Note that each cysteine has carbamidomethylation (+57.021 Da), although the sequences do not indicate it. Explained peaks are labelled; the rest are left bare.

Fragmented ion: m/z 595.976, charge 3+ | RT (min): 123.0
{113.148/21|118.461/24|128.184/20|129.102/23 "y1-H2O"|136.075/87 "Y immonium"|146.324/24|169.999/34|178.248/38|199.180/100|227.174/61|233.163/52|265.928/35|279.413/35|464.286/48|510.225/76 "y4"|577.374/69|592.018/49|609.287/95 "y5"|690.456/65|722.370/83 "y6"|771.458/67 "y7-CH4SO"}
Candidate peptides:
* SMQTVLYQILVDM(+15.99)TK 60%
Measured neutral mass: 1784.906 Da

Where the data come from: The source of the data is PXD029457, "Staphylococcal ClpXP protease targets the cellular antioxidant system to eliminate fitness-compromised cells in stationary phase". The sample analysed here came from Staphylococcus aureus. The sample was digested using trypsin. The experiment used Orbitrap Fusion Lumos as its mass spectrometer.